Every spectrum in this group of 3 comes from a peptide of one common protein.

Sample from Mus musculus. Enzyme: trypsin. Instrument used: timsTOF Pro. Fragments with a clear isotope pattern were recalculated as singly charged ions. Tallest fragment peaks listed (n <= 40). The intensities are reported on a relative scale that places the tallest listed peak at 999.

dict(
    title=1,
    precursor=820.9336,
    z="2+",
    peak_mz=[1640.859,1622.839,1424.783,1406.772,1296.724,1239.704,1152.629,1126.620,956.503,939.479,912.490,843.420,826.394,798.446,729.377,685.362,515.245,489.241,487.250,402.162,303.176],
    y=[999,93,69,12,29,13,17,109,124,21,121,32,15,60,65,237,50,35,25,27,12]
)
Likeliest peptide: TDQGIK[hydroxyisobutyryl]NLPVGEAGR
Chance of being right: 90%
Matched peaks: 1640.859 [precursor]; 685.362 [y7]; 956.503 [b8]; 912.490 [y9]; 1126.620 [y10]; 1424.783 [y13]; 729.377 [b6]; 798.446 [y8]; 515.245 [b5]; 489.241 [y5]; 843.420 [b7]; 1296.724 [y12]; 402.162 [b4]; 487.250 [a5]; 939.479 [b8-NH3]; 1152.629 [b10]; 826.394 [b7-NH3]; 1239.704 [y11]; 1406.772 [y13-H2O]; 303.176 [y3]

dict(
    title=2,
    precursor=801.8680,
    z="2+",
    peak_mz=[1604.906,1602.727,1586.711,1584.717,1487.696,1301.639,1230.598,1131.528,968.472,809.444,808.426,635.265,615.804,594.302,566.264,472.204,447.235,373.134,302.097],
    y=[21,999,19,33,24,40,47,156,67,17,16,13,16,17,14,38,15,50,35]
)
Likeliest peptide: DGEAVYC[Carbamidomethyl]K[hydroxyisobutyryl]FHYK
Chance of being right: 90%
Matched peaks: 1602.727 [precursor]; 1131.528 [y7]; 968.472 [y6]; 373.134 [b4]; 1230.598 [y8]; 1301.639 [y9]; 472.204 [b5]; 302.097 [b3]; 1487.696 [y11]; 594.302 [y4]; 808.426 [y5]; 615.804 [y8++]; 447.235 [y3]; 566.264 [y7++]; 635.265 [b6]

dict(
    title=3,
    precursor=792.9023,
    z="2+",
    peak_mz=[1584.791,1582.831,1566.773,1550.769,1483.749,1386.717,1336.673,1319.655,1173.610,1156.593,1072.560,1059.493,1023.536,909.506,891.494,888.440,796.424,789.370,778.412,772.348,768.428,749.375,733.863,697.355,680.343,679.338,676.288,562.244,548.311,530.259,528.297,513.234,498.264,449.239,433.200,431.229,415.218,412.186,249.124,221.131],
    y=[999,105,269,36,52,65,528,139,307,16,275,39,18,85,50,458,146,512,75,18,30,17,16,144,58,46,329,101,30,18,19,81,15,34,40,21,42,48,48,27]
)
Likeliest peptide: TFYTK[Propionyl]VLNEEER
Chance of being right: 90%
Matched peaks: 1584.791 [precursor]; 1336.673 [y10]; 789.370 [y6]; 888.440 [y7]; 676.288 [y5]; 1173.610 [y9]; 1072.560 [y8]; 796.424 [b6]; 697.355 [b5]; 1319.655 [y10-NH3]; 562.244 [y4]; 909.506 [b7]; 513.234 [b4]; 778.412 [b6-H2O]; 1483.749 [y11]; 891.494 [b7-H2O]; 412.186 [b3]; 249.124 [b2]; 679.338 [b5-H2O]; 433.200 [y3]; 449.239 [internal YTK[Propionyl]]; 768.428 [a6]; 548.311 [internal YTK[Propionyl]V]; 221.131 [a2]; 431.229 [internal YTK[Propionyl]-H2O]; 772.348 [y6-NH3]; 733.863 [y11-NH3++]; 1156.593 [y9-NH3]

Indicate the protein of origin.
Catalase (Cat, P24270).

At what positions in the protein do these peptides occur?
DGEAVYCKFHYK (226-237), TDQGIKNLPVGEAGR (238-252), TFYTKVLNEEER (445-456).

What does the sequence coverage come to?
Covered residues: 39/527 (7%).